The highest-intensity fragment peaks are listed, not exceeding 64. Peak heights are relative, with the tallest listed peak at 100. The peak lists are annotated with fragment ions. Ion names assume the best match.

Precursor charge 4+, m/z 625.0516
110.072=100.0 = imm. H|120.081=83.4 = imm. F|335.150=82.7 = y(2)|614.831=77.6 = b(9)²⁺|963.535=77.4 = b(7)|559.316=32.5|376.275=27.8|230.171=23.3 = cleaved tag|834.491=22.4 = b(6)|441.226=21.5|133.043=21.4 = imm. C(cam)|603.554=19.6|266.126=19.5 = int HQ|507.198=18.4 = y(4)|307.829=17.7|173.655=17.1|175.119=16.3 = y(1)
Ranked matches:
1. [+229.1629]-GILGYTEHQVVSTDFNGDC[+57.0215]R | 90%
Molecular formula: C104[13C]4H166N29[15N]O36S
Theoretical neutral mass: 2496.1906 Da
Precursor mass error: -5.3 ppm
Share of listed intensity explained: 80%
Bond coverage: 6 of 19
Protein match: Glyceraldehyde-3-phosphate dehydrogenase (gapdh, Q5XJ10)
Taxon: Danio rerio
Measured neutral mass: 2496.177 Da

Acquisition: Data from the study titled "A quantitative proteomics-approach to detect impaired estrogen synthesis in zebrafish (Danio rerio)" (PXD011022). The sample is from Danio rerio. The peptides come from proteins digested with trypsin. Note that the instrument was Q Exactive.